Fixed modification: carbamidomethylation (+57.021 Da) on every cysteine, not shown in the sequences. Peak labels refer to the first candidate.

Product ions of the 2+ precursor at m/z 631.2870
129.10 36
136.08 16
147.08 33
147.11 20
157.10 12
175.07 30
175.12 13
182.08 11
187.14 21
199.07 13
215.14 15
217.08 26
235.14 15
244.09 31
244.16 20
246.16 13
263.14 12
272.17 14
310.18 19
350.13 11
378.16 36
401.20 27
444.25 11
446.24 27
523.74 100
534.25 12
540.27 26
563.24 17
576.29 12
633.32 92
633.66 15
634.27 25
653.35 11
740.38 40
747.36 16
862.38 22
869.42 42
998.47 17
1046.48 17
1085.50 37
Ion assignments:
mz,ion
175.12,y1 +R
246.16,y2 +A
563.24,y5 +DSD
634.27,y6 +A
747.36,y7 +L
862.38,y8 +D
157.10,b2 +GV
129.10,a2
Peptide: GVNEDLADSDAR, confident, 99%
Modifications: none | Monoisotopic mass: 1260.5582 Da | Source protein: Annexin A1 (ANXA1, P04083) | Protein's organism: Homo sapiens | Neutral mass: 1260.559 Da | Cleavage: one end was not made by the enzyme

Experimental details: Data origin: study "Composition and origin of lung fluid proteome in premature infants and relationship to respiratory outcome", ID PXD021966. Derived from Homo sapiens. The sample: material: tracheal aspirate; clinical group: intubated premature infant with lung injury. Enzyme: trypsin. Run on Q Exactive, fragmented with HCD.